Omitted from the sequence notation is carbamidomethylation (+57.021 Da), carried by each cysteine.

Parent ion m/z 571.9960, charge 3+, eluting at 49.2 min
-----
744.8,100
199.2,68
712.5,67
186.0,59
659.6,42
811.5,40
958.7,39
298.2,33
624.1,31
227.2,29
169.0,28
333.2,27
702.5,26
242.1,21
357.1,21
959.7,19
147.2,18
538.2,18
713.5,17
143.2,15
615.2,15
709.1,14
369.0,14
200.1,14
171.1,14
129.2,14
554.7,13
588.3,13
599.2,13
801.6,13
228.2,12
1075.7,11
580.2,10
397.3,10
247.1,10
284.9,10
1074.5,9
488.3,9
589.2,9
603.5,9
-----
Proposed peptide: LIAVAATGTDVVDKAAAK (99%)
Mods: none
Monoisotopic mass: 1712.9672 Da
Bonds covered: 11 of 17
Species: Methylorubrum extorquens
Observed mass: 1712.966 Da
Order taken from the database: G8-D10, K14-A17
Ion assignments:
147.2 y1
488.3 y5
603.5 y6
702.5 y7
801.6 y8
1074.5 y11
538.2 y11++
588.3 y12++
624.1 y13++
659.6 y14++
709.1 y15++
744.8 y16++
227.2 b2
298.2 b3
397.3 b4
129.2 y1-H2O
199.2 a2

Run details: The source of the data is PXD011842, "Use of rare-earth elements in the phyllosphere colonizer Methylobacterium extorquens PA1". Biological source: Methylorubrum extorquens PA1. Experimental condition: strain: PA1; material: bacterial cells. Proteolysis: trypsin. Fragmentation was carried out by HCD, with Orbitrap Fusion as the instrument. Fragment m/z values are accurate only to about 0.5.